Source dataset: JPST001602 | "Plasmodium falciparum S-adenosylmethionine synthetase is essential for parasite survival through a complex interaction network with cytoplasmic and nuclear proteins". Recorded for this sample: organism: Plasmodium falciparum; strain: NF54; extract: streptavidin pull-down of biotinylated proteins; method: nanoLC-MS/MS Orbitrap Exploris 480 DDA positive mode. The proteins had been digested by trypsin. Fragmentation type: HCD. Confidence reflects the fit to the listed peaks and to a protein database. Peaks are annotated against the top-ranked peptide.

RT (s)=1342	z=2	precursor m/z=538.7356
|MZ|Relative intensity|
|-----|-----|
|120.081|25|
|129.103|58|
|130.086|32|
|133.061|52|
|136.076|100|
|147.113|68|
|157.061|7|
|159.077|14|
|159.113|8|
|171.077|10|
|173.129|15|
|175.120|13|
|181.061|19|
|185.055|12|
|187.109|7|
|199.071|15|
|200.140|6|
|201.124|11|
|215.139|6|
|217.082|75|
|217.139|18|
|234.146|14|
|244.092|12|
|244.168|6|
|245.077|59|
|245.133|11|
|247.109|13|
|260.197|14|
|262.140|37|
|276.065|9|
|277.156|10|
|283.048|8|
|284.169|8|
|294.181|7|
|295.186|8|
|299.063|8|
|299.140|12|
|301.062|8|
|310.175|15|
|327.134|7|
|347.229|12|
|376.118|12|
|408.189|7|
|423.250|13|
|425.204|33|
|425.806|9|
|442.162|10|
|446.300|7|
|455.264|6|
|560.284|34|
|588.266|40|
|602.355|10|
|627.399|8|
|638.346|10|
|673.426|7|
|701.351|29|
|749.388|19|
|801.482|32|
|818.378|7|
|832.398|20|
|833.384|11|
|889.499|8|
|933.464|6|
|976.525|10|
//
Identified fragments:
136.076: imm(Y)
217.082: a2
147.113: y1
245.077: b2
129.103: y1-H2O
588.266: y4
262.140: y2
425.204: y3
130.086: y1-NH3
701.351: y5
832.398: y6
217.139: int. MI-CO
299.140: int. YY-CO
376.118: b3
245.133: int. MI
277.156: int. IY
442.162: int. YYD
327.134: int. YY
408.189: y6-NH3^2
Match: DEMIYYDK - 0.99
Mods: none | Formula: C48H69N9O17S | Monoisotopic mass: 1075.4532 Da | Bonds covered: 6 of 7 | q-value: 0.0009 | Observed mass: 1075.457 Da | Order taken from the database: D1-E2